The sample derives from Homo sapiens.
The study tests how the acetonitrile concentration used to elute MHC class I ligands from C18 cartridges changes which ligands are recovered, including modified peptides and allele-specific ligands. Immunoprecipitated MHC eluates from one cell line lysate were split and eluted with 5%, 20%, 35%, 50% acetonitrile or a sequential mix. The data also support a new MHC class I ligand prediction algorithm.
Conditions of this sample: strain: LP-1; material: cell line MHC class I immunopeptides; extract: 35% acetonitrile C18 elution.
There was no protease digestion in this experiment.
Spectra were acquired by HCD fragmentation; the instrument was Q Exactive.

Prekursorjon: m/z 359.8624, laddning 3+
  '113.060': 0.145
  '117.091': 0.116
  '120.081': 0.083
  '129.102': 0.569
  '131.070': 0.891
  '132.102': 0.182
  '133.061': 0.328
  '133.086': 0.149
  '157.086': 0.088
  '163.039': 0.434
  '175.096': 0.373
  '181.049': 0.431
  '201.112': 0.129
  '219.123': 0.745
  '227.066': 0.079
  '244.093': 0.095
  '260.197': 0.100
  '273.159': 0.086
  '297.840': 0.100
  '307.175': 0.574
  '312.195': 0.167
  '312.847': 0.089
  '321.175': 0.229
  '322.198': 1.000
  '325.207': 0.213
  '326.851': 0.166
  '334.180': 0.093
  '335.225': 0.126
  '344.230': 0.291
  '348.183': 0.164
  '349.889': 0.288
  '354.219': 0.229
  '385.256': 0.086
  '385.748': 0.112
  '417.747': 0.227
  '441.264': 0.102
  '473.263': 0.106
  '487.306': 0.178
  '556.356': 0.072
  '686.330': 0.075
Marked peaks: 344.230 (y6++), 417.747 (y7++), 132.102 (y1), 335.225 (y6-H2O++), 385.748 (y7-CH4SO++), 473.263 (y8-NH3++), 260.197 (y2), 244.093 (b2), 227.066 (b2-NH3)
Call: DQM(ox)SRLAKL
Est. probability: 90%
Chemical formula: C44H80N14O15S
Error: +0.5 ppm
Explained intensity: 14%
Bonds covered: 4 of 8
Protein match: Phosphatidylinositol 3-kinase catalytic subunit type 3 (PIK3C3, Q8NEB9)
Organism: Homo sapiens
Residues whose order the peaks leave open: D1-Q2, S4-A7